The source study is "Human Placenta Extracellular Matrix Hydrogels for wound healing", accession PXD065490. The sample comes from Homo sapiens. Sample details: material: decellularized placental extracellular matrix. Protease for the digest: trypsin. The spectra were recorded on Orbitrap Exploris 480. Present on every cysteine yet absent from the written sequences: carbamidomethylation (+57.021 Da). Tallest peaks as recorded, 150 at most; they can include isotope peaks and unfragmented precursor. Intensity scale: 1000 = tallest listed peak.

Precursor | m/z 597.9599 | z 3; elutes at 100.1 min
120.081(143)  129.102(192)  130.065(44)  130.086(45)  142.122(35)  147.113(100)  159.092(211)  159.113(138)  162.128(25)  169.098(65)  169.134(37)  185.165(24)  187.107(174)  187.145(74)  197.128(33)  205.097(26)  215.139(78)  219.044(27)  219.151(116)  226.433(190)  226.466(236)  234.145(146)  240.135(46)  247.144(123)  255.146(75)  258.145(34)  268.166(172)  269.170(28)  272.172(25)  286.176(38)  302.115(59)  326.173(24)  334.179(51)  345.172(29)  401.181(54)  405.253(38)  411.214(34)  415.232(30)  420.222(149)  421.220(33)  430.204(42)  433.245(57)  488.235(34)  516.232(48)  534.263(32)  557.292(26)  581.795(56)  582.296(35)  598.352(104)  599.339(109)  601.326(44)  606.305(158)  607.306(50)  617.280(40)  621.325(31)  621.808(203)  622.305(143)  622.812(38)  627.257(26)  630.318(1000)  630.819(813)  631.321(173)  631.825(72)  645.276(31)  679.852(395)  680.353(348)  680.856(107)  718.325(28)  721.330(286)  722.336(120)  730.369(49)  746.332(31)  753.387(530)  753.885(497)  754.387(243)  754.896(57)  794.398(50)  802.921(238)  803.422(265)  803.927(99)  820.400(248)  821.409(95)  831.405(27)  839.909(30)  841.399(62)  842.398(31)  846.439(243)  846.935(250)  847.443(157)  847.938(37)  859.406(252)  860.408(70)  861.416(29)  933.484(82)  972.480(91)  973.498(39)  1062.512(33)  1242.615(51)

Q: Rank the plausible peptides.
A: LTEKEEEIVDWWSK - good, 90%

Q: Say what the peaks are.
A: 129.102 -> y1-H2O, 130.086 -> y1-NH3, 147.113 -> y1, 159.092 -> imm W, 187.145 -> a2, 197.128 -> b2-H2O, 215.139 -> b2, 234.145 -> y2, 326.173 -> b3-H2O, 401.181 -> int(VDW), 420.222 -> y3, 430.204 -> b7++, 488.235 -> int(TEKE), 516.232 -> int(EKEE), 601.326 -> b5, 606.305 -> y4, 607.306 -> y4 iso1, 721.330 -> y5, 722.336 -> y5 iso1, 730.369 -> b6, 820.400 -> y6, 821.409 -> y6 iso1, 831.405 -> a7, 839.909 -> y13++, 841.399 -> b7-H2O, 842.398 -> b7-H2O iso1, 859.406 -> b7, 860.408 -> b7 iso1, 861.416 -> b7 iso2, 933.484 -> y7, 972.480 -> b8

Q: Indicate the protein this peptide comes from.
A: Myoferlin (MYOF, Q9NZM1), residues 1443 to 1456.

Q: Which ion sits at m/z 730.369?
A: m/z 730.369 is b6: the first 6 residues (LTEKEE), charge 1+.

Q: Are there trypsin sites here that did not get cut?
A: The enzyme failed to cut after K4, giving a count of 1.

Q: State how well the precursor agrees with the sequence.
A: The expected m/z is 597.9648, making the error -8.3 ppm.